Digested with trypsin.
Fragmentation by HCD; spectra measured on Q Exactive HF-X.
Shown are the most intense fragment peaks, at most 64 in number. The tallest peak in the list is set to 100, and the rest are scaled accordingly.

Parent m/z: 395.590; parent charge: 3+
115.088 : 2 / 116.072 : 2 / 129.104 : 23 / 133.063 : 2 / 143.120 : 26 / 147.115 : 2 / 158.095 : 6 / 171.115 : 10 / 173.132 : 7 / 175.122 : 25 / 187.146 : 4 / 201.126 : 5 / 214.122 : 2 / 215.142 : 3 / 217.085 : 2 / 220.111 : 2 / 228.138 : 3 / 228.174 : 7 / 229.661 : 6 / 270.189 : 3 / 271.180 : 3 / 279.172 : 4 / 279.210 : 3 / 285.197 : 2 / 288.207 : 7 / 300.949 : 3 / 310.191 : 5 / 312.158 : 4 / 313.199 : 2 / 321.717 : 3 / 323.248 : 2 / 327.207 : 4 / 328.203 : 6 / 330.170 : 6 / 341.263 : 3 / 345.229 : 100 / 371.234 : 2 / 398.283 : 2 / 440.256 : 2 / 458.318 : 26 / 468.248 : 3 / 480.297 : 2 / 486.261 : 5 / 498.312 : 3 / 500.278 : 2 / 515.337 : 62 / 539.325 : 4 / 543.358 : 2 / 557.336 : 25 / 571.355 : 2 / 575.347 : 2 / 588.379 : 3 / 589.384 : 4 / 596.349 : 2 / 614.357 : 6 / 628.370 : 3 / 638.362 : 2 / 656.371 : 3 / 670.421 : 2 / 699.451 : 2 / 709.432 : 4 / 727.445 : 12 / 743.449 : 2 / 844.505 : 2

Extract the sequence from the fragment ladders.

The precursor at m/z 395.590 with charge 3+ has a neutral mass of 1183.748 Da.

y series, C-terminal residue first, counted from water plus a proton (19.018):
y1 175.122: +156.104 = R
y2 288.207: +113.085 = L/I
y3 345.229: +57.022 = G
y4 458.318: +113.089 = L/I
y5 515.337: +57.019 = G
y7 743.449: +228.112 = a gap (could be D + L/I, or E + V, or M + P, in either order)
y8 844.505: +101.056 = T
Last y ion to whole peptide (MH+): 340.25 = a gap, not read here

Here is the b series, read from the N-terminus and starting from a proton (1.007):
b2 228.174: +227.167 = a gap (could be K + V, in either order)
b3 341.263: +113.089 = L/I
b5 557.336: +216.073 = a gap (could be D + T, or E + S, in either order)
b6 670.421: +113.085 = L/I
b7 727.445: +57.024 = G

Across the two ladders, b 557.336 to the complement of y 743.449: 115.02 = D

These singly charged ions give only part of the sequence: <gap 227.167>LTDLGLGLR. Read L as L or I.

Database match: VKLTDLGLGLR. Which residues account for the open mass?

227.167 Da is VK, whose residues add up to 227.163.
Its calculated mass is 1183.729 Da, and the precursor gives 1183.748.

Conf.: 98%
Marked peaks: 175.122 is y_1+; 288.207 is y_2+; 345.229 is y_3+; 458.318 is y_4+; 229.661 is y_4++; 515.337 is y_5+; 743.449 is y_7+; 844.505 is y_8+; 228.174 is b_2+; 341.263 is b_3+; 557.336 is b_5+; 279.172 is b_5++; 670.421 is b_6+; 727.445 is b_7+; 158.095 is y_1-NH3+; 271.180 is y_2-NH3+; 328.203 is y_3-NH3+; 498.312 is y_5-NH3+; 323.248 is b_3-H2O+; 539.325 is b_5-H2O+; 709.432 is b_7-H2O+; 699.451 is a_7+; 143.120 is internal LG-CO; 171.115 is internal LG; 187.146 is internal LT-CO; 215.142 is internal LT; 217.085 is internal TD; 228.138 is internal GLG; 312.158 is internal LTD-H2O; 330.170 is internal LTD